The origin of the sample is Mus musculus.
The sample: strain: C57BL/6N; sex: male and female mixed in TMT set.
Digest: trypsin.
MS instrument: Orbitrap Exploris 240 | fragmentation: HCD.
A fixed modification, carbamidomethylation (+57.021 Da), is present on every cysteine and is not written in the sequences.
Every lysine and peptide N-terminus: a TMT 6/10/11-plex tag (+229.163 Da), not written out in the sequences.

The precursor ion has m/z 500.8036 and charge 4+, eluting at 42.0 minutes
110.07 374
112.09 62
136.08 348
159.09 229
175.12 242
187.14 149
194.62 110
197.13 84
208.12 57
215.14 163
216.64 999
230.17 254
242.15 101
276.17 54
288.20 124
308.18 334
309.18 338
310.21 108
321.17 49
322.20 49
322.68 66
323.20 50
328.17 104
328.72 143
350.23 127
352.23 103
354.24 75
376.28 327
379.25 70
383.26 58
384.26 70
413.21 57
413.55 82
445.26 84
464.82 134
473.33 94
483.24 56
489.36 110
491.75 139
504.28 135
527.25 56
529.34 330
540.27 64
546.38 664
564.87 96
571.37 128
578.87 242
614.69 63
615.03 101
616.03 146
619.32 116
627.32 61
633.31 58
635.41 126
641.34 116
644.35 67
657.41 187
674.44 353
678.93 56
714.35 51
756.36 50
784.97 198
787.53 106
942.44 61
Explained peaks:
175.12,y1
216.64,y3^2
644.35,y5
322.68,y5^2
571.37,b3
464.82,b4^2
529.34,b5^2
578.87,b6^2
635.41,b7^2
678.93,b8^2
784.97,b10^2
208.12,y3-17^2
627.32,y5-17
714.35,y6-17
112.09,Imm-R-17
230.17,tag ion
Peptide call: LIDKEVISPDTRR [0.99]
Modifications: only the fixed ones
Formula: C82[13C]8H156N22[15N]2O26
Backbone bonds with an ion: 8 of 12
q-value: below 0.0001
Protein match: NADH-cytochrome b5 reductase 3 (Cyb5r3, Q9DCN2)
Residues: 47-59
Taxon: Mus musculus
Measured neutral mass: 1999.185 Da
Order not shown by the fragments: L1-D3, P9-D10, T11-R12
Likely co-fragmented peptide: SQHERDPWYQWDHSELR/5 at m/z 500.44, with y2 288.20, b2 445.26, y4 504.28, y5 641.34, y6 756.36, y7 942.44